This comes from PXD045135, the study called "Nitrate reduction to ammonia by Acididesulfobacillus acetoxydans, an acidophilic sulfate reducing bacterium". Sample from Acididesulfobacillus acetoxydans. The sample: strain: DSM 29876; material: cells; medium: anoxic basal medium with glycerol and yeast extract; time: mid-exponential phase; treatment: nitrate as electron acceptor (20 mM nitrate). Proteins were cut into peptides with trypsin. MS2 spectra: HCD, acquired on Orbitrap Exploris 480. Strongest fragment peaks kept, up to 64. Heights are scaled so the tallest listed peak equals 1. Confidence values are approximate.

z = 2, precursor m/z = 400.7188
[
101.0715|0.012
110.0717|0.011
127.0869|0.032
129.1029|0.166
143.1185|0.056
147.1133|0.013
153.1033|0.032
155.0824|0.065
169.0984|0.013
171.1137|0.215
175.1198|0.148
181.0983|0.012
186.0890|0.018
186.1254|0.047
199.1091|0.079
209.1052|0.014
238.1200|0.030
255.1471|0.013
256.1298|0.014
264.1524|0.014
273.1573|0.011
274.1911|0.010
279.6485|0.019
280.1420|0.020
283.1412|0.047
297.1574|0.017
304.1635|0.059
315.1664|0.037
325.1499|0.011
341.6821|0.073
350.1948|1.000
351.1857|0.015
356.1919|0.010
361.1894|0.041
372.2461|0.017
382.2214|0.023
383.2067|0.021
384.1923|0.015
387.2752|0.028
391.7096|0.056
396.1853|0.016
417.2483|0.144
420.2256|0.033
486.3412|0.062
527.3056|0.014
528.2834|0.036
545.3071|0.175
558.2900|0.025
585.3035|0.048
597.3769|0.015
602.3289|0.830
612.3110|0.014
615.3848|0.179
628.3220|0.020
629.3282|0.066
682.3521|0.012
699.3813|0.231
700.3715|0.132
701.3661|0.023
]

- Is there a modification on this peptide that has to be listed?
  Modifications to report: none.

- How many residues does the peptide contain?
  The peptide is 7 residues long.

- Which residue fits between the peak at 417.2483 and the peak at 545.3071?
  The step is 128.0588; glutamine (Q) has residue mass 128.0586 and matches it.

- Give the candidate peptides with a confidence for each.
  TPGQIER - firm, 99%

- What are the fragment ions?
  101.0715  Imm-Q
127.0869  int PG-CO
155.0824  int PG
171.1137  a2+
175.1198  y1+
181.0983  b2-H2O+
186.0890  int GQ
199.1091  b2+
238.1200  b3-H2O+
256.1298  b3+
264.1524  y4-H2O++
273.1573  y4++
283.1412  int PGQ
304.1635  y2+
341.6821  y6-NH3++
350.1948  y6++
356.1919  a4+
384.1923  b4+
391.7096  p-H2O++
417.2483  y3+
528.2834  y4-NH3+
545.3071  y4+
585.3035  y5-NH3+
602.3289  y5+
682.3521  y6-NH3+
699.3813  y6+